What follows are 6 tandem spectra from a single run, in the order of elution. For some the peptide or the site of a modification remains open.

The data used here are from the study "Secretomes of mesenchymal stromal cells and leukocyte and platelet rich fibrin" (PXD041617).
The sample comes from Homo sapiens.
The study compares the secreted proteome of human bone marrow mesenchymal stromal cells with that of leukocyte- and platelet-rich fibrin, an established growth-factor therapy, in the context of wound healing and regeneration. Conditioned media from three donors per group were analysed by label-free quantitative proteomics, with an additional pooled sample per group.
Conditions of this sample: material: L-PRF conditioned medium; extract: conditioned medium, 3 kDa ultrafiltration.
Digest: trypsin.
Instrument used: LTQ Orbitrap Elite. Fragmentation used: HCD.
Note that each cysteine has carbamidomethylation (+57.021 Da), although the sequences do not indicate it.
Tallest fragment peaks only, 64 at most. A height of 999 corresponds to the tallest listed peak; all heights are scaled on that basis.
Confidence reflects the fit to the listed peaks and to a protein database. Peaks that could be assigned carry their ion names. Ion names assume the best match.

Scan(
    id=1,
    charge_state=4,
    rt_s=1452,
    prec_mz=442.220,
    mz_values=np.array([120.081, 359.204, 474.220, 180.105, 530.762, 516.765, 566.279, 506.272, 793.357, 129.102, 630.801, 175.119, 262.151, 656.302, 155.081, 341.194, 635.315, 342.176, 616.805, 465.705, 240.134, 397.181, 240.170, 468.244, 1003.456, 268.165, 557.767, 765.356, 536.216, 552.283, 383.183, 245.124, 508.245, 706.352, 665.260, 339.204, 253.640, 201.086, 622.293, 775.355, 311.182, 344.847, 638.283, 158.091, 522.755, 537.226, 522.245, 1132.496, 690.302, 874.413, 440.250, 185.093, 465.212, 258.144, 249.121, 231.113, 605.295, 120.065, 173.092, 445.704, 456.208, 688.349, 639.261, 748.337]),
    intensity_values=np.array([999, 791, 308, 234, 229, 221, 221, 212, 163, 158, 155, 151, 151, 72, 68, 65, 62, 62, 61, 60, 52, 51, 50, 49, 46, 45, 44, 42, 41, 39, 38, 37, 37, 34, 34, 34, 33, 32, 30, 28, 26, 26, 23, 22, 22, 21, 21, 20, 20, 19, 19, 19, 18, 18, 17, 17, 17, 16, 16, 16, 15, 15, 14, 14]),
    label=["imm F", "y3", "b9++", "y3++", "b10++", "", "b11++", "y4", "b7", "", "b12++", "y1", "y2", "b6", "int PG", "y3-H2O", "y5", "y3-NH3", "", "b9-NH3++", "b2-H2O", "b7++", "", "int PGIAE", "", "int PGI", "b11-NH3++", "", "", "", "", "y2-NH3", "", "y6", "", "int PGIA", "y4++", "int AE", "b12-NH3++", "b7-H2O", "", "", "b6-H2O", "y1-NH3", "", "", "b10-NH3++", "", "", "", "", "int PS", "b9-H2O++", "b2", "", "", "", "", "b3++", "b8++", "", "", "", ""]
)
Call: KESSSHHPGIAEFPSR (confidence 99%)

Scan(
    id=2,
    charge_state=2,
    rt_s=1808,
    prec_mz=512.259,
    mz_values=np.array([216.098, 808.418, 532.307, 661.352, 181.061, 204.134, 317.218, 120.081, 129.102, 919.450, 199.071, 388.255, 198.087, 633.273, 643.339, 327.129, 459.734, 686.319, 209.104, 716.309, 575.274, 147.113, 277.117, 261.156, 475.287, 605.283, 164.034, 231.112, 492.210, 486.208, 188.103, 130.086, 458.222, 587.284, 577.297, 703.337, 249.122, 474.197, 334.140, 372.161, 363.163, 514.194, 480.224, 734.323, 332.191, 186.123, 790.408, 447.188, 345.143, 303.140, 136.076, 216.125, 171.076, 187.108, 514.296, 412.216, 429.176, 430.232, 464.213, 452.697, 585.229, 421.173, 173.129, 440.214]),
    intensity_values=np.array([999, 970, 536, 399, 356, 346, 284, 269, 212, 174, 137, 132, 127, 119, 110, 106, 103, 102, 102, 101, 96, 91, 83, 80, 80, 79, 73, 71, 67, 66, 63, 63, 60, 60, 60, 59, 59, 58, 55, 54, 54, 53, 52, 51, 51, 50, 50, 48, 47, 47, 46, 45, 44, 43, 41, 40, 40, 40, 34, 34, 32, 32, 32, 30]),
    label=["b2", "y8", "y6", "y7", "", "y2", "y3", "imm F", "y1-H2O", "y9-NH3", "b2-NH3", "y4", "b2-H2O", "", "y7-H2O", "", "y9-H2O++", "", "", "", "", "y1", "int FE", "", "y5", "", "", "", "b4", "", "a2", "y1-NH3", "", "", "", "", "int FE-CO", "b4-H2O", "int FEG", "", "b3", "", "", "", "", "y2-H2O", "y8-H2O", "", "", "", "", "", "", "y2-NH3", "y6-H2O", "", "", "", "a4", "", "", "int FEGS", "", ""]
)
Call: SQFEGSALGK (confidence 99%)

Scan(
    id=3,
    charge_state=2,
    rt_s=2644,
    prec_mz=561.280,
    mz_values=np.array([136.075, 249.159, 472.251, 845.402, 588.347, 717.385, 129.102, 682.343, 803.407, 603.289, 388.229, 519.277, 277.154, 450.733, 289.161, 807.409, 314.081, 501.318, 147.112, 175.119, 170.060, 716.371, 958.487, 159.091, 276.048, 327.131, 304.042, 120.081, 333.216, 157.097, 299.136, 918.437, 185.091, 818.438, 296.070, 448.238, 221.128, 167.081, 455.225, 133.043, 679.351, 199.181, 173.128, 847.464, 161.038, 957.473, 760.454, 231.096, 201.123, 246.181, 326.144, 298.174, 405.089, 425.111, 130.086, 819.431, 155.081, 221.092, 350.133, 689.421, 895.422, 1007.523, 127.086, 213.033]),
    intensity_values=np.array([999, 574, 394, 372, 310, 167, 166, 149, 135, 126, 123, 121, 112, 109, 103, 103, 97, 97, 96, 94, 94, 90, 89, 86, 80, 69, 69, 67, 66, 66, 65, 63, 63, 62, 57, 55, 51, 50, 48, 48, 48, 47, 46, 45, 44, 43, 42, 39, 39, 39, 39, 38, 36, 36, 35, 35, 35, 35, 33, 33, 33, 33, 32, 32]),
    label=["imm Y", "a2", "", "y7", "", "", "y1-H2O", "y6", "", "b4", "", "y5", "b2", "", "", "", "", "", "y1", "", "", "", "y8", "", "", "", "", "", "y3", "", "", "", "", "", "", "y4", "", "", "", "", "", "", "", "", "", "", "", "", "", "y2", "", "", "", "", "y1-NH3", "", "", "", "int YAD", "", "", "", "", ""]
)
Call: YIYYADSVK (confidence 99%)

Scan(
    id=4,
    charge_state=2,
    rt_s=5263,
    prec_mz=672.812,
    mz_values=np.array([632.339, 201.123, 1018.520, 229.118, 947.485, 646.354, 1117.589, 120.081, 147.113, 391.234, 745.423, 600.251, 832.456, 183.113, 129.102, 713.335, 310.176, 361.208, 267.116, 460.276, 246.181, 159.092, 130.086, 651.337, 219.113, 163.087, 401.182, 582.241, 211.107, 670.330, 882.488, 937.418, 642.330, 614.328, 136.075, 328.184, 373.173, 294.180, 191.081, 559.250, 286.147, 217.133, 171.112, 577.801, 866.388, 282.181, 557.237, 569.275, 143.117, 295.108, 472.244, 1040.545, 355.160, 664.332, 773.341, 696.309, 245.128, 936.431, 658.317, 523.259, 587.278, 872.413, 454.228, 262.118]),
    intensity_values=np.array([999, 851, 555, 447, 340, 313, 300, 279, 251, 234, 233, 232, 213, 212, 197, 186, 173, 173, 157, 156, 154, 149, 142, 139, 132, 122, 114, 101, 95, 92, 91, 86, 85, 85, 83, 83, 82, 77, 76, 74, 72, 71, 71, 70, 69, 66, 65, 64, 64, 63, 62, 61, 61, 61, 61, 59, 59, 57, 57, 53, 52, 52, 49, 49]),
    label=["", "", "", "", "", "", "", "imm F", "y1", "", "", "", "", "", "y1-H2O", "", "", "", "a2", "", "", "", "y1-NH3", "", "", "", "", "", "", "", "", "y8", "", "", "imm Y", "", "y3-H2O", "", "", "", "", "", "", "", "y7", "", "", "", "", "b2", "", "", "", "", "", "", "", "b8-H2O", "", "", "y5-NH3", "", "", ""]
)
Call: YMLAFDVNDEK (confidence 70%)

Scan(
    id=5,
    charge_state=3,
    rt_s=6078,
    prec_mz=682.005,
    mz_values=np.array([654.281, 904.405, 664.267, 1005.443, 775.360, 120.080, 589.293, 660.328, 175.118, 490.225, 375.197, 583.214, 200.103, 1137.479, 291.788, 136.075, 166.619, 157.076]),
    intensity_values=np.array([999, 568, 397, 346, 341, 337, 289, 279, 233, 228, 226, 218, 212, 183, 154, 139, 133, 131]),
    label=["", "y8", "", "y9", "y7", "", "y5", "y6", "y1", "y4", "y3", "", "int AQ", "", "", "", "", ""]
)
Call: LLQGTPVAQMTEDAVDAER (confidence 90%)

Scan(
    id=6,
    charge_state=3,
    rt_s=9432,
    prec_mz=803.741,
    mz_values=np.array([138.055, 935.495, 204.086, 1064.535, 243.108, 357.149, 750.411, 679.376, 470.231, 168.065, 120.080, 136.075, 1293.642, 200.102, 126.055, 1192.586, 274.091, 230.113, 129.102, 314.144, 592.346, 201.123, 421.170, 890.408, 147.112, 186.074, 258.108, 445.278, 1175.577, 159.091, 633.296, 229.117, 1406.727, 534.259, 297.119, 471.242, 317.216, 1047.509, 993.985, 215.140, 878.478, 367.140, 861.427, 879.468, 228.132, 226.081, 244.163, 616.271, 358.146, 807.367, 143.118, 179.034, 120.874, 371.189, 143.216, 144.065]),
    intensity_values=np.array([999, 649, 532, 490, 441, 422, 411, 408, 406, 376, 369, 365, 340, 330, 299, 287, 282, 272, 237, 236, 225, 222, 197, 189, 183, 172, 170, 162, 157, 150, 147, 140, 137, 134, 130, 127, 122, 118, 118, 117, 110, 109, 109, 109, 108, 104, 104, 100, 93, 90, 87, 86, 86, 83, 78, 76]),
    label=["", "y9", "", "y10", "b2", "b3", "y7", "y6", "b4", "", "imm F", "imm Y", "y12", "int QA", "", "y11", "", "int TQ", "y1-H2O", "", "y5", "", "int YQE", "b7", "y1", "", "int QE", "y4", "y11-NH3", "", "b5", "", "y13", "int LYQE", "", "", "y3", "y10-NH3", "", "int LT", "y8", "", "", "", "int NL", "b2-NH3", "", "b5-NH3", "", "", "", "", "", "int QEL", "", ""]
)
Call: (carb)-AQNLYQELLTQEGQASFQGLK (confidence 80%)